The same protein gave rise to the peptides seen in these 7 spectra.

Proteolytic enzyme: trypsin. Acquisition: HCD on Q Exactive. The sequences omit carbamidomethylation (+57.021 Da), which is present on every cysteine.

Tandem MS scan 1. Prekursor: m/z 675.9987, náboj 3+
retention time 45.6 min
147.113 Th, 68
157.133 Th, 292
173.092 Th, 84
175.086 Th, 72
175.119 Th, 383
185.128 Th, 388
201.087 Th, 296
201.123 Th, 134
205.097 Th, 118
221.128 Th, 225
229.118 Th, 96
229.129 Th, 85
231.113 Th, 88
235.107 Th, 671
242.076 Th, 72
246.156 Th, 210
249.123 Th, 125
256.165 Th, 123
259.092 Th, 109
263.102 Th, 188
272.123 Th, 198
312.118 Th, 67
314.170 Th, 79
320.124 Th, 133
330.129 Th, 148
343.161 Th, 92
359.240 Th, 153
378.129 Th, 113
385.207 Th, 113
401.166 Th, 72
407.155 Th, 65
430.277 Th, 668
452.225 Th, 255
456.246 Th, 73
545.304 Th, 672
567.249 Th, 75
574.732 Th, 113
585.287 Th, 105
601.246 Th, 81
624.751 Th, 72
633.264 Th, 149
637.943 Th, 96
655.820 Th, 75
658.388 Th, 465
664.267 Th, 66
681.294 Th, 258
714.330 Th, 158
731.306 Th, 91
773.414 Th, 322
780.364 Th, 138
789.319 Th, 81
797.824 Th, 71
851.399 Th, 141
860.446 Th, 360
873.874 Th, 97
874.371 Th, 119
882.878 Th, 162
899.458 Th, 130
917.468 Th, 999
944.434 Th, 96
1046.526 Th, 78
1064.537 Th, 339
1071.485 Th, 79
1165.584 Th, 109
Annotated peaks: 175.119 = y1; 246.156 = y2; 359.240 = y3; 430.277 = y4; 545.304 = y5; 658.388 = y6; 773.414 = y7; 860.446 = y8; 917.468 = y9; 1064.537 = y10; 1165.584 = y11; 185.128 = b2; 256.165 = b3; 385.207 = b4; 456.246 = b5; 585.287 = b6; 714.330 = b7; 229.129 = y2-NH3; 899.458 = y9-H2O; 1046.526 = y10-H2O; 944.434 = b9-H2O; 157.133 = a2; 173.092 = internal AE-CO; 201.087 = internal AE; 201.123 = internal DL-CO; 205.097 = internal FG; 221.128 = internal FT-CO; 229.118 = internal DL; 231.113 = internal FT-H2O; 249.123 = internal FT; 259.092 = internal EE; 272.123 = internal AAE; 312.118 = internal EAE-H2O; 330.129 = internal EAE; 343.161 = internal AAEA; 401.166 = internal AEAE; 407.155 = internal FGSD
Peptide: LAAEAEEFTFGSDLDAIAR
Confidence: 99%
Other candidates: none found

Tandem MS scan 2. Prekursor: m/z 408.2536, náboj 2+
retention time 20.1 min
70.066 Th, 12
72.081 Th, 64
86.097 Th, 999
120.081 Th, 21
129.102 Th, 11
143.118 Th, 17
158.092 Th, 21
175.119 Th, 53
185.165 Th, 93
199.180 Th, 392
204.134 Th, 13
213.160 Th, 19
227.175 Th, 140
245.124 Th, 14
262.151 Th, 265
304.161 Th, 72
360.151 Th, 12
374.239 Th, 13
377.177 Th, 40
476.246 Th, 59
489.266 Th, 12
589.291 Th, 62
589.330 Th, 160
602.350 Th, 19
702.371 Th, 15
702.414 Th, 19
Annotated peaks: 175.119 = y1; 262.151 = y2; 377.177 = y3; 476.246 = y4; 589.330 = y5; 702.414 = y6; 227.175 = b2; 158.092 = y1-NH3; 245.124 = y2-NH3; 360.151 = y3-NH3; 199.180 = a2; 185.165 = internal LV-CO; 213.160 = internal LV; 72.081 = V immonium; 86.097 = L/I immonium
Peptide: LLLVDSR
Confidence: 99%
Other candidates: none found

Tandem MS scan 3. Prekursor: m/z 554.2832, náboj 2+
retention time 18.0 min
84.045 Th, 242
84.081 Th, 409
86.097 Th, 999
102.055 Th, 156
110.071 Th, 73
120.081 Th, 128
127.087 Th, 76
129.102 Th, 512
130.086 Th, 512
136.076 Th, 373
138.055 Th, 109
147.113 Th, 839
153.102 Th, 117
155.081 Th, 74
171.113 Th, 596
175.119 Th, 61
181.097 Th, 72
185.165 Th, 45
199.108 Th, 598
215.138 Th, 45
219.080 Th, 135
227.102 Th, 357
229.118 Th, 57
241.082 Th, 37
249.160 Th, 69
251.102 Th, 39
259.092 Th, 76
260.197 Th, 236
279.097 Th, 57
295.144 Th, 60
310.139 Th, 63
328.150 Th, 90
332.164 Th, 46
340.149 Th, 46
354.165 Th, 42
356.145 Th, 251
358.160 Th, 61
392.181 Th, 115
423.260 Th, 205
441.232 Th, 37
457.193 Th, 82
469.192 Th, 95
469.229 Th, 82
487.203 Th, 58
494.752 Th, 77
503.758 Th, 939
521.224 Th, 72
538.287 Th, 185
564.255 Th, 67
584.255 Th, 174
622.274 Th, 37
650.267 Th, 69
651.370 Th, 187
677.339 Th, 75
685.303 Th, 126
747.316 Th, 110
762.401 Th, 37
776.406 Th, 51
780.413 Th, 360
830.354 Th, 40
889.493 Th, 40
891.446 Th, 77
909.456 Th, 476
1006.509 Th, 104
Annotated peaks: 147.113 = y1; 260.197 = y2; 423.260 = y3; 538.287 = y4; 651.370 = y5; 780.413 = y6; 909.456 = y7; 1006.509 = y8; 503.758 = y8 2+; 199.108 = b2; 328.150 = b3; 457.193 = b4; 685.303 = b6; 129.102 = y1-H2O; 130.086 = y1-NH3; 762.401 = y6-H2O; 891.446 = y7-H2O; 494.752 = y8-H2O 2+; 181.097 = b2-H2O; 310.139 = b3-H2O; 830.354 = b7-H2O; 171.113 = a2; 227.102 = internal PE; 229.118 = internal ID; 241.082 = internal EE-H2O; 251.102 = internal DY-CO; 259.092 = internal EE; 279.097 = internal DY; 340.149 = internal EID-H2O; 356.145 = internal PEE; 358.160 = internal EID; 392.181 = internal IDY; 469.229 = internal PEEI; 487.203 = internal EEID; 521.224 = internal EIDY; 584.255 = internal PEEID; 747.316 = internal PEEIDY; 84.045 = E-H2O immonium; 84.081 = K-NH3 immonium; 86.097 = L/I immonium; 102.055 = E immonium; 136.076 = Y immonium
Peptide: TPEEIDYIK
Confidence: 99%
Other candidates: none found

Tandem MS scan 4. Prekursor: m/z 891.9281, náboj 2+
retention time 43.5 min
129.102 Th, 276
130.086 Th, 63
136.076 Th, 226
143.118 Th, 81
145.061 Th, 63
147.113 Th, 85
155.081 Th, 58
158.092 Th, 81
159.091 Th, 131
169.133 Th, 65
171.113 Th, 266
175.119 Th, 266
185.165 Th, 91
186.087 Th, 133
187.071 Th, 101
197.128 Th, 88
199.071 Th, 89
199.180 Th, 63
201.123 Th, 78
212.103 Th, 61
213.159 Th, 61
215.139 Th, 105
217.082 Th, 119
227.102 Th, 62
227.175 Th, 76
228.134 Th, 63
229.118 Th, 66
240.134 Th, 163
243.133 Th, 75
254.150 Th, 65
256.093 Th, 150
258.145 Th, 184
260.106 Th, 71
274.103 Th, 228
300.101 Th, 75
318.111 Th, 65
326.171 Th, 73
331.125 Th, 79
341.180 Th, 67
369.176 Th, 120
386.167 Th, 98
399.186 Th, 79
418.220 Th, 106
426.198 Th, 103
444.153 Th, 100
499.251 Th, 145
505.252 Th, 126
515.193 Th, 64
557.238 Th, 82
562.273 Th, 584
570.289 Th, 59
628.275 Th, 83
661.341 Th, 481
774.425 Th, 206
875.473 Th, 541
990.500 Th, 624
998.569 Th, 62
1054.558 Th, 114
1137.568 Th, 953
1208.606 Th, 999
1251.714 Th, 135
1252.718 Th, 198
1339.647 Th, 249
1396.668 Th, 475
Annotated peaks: 175.119 = y1; 418.220 = y3; 505.252 = y4; 562.273 = y5; 661.341 = y6; 774.425 = y7; 875.473 = y8; 990.500 = y9; 1137.568 = y10; 1208.606 = y11; 1339.647 = y12; 1396.668 = y13; 171.113 = b2; 258.145 = b3; 158.092 = y1-NH3; 240.134 = b3-H2O; 369.176 = b4-H2O; 426.198 = b5-H2O; 557.238 = b6-H2O; 628.275 = b7-H2O; 143.118 = a2; 145.061 = internal GS; 185.165 = internal IV-CO; 187.071 = internal EG; 197.128 = internal TI-H2O; 199.071 = internal SE-H2O; 213.159 = internal IV; 215.139 = internal TI; 217.082 = internal SE; 256.093 = internal GSE-H2O; 260.106 = internal GMA; 274.103 = internal GSE; 300.101 = internal EGM-H2O; 318.111 = internal EGM; 331.125 = internal GSEG; 159.091 = W immonium
Peptide: LGSEGMAFDTIVGSGWR
Confidence: 99%
Other candidates: none found

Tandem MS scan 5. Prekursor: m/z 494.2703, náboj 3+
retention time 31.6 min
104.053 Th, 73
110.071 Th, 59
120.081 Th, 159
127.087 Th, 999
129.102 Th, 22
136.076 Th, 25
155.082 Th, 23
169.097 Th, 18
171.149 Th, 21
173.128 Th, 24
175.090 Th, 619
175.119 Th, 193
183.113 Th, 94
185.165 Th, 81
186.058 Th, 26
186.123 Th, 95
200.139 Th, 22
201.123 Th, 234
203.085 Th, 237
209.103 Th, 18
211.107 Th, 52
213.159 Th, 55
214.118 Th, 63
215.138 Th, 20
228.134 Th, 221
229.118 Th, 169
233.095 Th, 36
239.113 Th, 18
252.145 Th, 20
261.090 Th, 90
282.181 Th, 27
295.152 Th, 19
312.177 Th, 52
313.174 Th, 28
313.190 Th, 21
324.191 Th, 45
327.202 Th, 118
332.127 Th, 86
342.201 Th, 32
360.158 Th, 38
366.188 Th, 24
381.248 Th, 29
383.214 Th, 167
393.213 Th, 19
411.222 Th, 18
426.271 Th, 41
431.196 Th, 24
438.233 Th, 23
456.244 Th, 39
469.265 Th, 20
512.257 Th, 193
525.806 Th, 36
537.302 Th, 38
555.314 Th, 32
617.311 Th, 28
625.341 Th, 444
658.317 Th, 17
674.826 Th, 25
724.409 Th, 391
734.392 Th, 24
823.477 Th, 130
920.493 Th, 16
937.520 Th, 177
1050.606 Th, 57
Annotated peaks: 175.119 = y1; 312.177 = y2; 383.214 = y3; 512.257 = y4; 625.341 = y5; 313.174 = y5 2+; 724.409 = y6; 823.477 = y7; 937.520 = y8; 469.265 = y8 2+; 1050.606 = y9; 525.806 = y9 2+; 203.085 = b2; 332.127 = b3; 431.196 = b4; 658.317 = b6; 295.152 = y2-NH3; 366.188 = y3-NH3; 920.493 = y8-NH3; 175.090 = a2; 185.165 = internal VL-CO; 186.123 = internal NV-CO; 200.139 = internal LN-CO; 201.123 = internal EV-CO; 209.103 = internal AH; 211.107 = internal EV-H2O; 213.159 = internal VL; 214.118 = internal NV; 228.134 = internal LN; 229.118 = internal EV; 233.095 = internal ME-CO; 261.090 = internal ME; 324.191 = internal EVL-H2O; 327.202 = internal VLN; 342.201 = internal EVL; 360.158 = internal MEV; 426.271 = internal VLNV; 456.244 = internal EVLN; 104.053 = M immonium; 110.071 = H immonium
Peptide: AMEVLNVVLEAHR
Confidence: 99%
Other candidates: none found

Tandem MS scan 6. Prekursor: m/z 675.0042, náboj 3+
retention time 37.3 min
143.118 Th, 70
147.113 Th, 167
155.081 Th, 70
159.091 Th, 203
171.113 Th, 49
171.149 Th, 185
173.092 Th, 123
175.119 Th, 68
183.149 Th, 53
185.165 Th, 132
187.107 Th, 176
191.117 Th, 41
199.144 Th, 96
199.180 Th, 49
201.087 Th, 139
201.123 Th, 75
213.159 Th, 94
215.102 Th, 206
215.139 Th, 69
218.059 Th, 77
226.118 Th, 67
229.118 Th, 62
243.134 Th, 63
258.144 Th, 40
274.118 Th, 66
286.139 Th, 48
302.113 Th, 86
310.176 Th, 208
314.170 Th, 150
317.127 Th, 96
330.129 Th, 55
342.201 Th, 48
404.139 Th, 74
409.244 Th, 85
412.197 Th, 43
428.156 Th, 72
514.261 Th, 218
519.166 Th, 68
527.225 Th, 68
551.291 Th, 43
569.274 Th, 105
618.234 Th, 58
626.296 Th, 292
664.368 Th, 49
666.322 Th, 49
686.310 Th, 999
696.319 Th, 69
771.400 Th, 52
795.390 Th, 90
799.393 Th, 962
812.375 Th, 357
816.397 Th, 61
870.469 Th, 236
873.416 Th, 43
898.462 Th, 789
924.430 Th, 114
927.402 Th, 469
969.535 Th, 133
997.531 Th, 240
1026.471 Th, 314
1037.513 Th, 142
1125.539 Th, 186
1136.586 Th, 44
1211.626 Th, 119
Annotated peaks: 147.113 = y1; 310.176 = y2; 409.244 = y3; 569.274 = y4; 626.296 = y5; 812.375 = y6; 927.402 = y7; 1026.471 = y8; 1125.539 = y9; 514.261 = b4; 686.310 = b6; 799.393 = b7; 898.462 = b8; 997.531 = b9; 1211.626 = b11; 191.117 = b3-H2O 2+; 771.400 = a7; 870.469 = a8; 969.535 = a9; 171.149 = internal VV-CO; 185.165 = internal LV-CO; 187.107 = internal VD-CO; 199.144 = internal VV; 201.123 = internal DL-CO; 213.159 = internal LV; 215.102 = internal VD; 215.139 = internal IE-CO; 218.059 = internal GC; 229.118 = internal DL; 243.134 = internal IE; 274.118 = internal DW-CO; 286.139 = internal GDL; 302.113 = internal DW; 314.170 = internal VVD; 317.127 = internal GCV; 404.139 = internal WGC; 519.166 = internal DWGC; 159.091 = W immonium
Peptide: RIEDGDLVVVDWGCVYK
Confidence: 99%
Other candidates: none found

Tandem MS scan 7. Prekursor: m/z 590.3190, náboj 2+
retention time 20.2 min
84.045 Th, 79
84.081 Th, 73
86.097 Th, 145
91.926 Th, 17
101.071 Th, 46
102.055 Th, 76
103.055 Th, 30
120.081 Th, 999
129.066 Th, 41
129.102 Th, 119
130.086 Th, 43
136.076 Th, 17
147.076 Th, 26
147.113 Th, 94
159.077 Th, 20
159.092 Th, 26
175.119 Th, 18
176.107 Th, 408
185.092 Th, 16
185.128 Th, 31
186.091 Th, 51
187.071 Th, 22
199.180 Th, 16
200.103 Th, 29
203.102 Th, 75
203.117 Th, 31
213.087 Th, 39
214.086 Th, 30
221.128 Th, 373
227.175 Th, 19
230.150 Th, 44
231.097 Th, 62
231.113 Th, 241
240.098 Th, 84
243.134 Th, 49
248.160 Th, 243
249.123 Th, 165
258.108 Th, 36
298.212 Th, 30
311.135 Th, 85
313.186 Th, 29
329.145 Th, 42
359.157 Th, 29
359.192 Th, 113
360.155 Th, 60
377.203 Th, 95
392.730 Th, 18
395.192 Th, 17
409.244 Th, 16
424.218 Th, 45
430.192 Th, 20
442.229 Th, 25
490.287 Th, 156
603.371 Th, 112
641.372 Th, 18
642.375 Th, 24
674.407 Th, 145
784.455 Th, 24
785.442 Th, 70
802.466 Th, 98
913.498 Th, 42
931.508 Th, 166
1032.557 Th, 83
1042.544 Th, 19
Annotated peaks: 147.113 = y1; 248.160 = y2; 377.203 = y3; 490.287 = y4; 603.371 = y5; 674.407 = y6; 802.466 = y7; 931.508 = y8; 1032.557 = y9; 249.123 = b2; 129.102 = y1-H2O; 130.086 = y1-NH3; 230.150 = y2-H2O; 359.192 = y3-H2O; 784.455 = y7-H2O; 785.442 = y7-NH3; 392.730 = y7-H2O 2+; 913.498 = y8-H2O; 231.113 = b2-H2O; 360.155 = b3-H2O; 221.128 = a2; 185.128 = internal AL; 199.180 = internal LL-CO; 200.103 = internal QA; 203.102 = internal TE-CO; 213.087 = internal TE-H2O; 227.175 = internal LL; 231.097 = internal TE; 240.098 = internal EQ-H2O; 243.134 = internal LE; 258.108 = internal EQ; 298.212 = internal ALL; 311.135 = internal EQA-H2O; 313.186 = internal QAL; 329.145 = internal EQA; 359.157 = internal TEQ; 430.192 = internal TEQA; 442.229 = internal EQAL; 84.045 = E-H2O immonium; 84.081 = K-NH3 immonium; 86.097 = L/I immonium; 101.071 = Q immonium; 102.055 = E immonium; 120.081 = F immonium
Peptide: FTEQALLETK
Confidence: 99%
Other candidates: none found

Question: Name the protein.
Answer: Proline dipeptidase (COPRO5265_0773, B5Y8M3, Coprothermobacter proteolyticus).

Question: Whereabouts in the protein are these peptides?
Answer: LLLVDSR (45-51), FTEQALLETK (52-61), TPEEIDYIK (123-131), LGSEGMAFDTIVGSGWR (168-184), RIEDGDLVVVDWGCVYK (196-212), AMEVLNVVLEAHR (231-243), LAAEAEEFTFGSDLDAIAR (244-262).

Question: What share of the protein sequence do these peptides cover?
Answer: 92 of its 345 residues (27%).